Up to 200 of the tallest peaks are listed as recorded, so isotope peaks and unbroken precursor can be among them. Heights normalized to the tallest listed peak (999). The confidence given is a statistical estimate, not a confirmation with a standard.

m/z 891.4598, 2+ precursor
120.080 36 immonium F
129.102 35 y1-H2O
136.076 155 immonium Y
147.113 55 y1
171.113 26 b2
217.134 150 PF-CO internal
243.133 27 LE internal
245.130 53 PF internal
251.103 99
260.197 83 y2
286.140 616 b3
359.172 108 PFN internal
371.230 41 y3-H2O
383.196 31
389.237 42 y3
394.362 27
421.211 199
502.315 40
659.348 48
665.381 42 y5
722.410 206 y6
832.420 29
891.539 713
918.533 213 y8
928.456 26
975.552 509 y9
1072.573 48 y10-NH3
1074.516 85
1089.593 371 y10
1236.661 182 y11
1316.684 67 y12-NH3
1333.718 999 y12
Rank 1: LGDYPFNGPVGYLELK (confidence 0.99)
PTMs: none; Formula: C85H124N18O24; Precursor mass error: +0.8 ppm; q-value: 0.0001; Observed mass: 1780.905 Da

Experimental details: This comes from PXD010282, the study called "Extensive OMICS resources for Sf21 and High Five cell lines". The study covers Spodoptera frugiperda and Trichoplusia ni. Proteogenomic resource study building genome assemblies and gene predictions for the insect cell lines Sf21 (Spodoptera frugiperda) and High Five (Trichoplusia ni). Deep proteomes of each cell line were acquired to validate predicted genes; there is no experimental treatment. Sample conditions: strain: High Five; material: cells; extract: tryptic peptides, high pH reversed-phase prefractionated; method: MaxQuant Andromeda peak list, HCD FTMS. The digest was prepared with trypsin. Fragment peaks have been charge-reduced to 1+ wherever their charge could be determined.